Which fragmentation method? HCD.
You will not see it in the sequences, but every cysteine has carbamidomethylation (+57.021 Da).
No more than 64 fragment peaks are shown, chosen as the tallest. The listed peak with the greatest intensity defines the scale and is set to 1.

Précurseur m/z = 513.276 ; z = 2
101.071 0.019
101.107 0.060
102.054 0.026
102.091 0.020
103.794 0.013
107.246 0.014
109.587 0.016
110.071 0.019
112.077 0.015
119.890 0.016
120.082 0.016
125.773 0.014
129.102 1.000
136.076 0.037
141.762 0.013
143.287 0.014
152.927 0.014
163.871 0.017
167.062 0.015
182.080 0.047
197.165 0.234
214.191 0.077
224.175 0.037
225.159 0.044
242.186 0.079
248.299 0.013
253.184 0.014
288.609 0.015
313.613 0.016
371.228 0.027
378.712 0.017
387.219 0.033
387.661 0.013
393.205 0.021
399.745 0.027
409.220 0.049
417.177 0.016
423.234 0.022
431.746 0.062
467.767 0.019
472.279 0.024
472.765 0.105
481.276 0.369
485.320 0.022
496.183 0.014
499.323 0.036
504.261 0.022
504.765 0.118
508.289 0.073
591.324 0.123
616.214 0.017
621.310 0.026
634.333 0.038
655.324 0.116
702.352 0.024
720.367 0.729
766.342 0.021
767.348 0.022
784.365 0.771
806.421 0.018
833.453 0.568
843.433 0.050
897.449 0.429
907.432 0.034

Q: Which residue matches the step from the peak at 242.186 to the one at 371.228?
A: Taking the difference yields 129.042, in agreement with glutamate (E), residue mass 129.043.

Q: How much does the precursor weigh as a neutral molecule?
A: M = (m/z − 1.00728) × 2 = 1024.537 Da.

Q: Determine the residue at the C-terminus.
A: That is tyrosine (Y).

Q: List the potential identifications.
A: KIEM[Oxidation]VRAY
Reliability: 0.99
Other possibilities: none

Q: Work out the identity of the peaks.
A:
784.37: y_6
720.37: y_6-CH4SO
833.45: y_7-CH4SO
897.45: y_7
481.28: p-CH4SO^2+
591.32: y_5-CH4SO
504.77: p-NH3^2+
655.32: y_5
242.19: b_2
214.19: a_2
508.29: y_4
101.11: a_1
409.22: y_3
182.08: y_1
225.16: b_2-NH3
224.18: b_2-H2O
136.08: immonium Y
387.22: b_6^2+
371.23: b_3
102.05: immonium E
767.35: y_6-NH3
378.71: b_6-NH3^2+

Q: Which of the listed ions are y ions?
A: y1, y3, y4, y5, y6 and y7.

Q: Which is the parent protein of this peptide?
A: 14-3-3 protein gamma (YWHAG, P61981), residues 78 to 85.

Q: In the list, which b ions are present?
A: b2, b3 and b6.

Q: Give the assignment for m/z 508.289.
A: m/z 508.289 is due to y_4, that is, the last 4 residues (VRAY), charge 1+.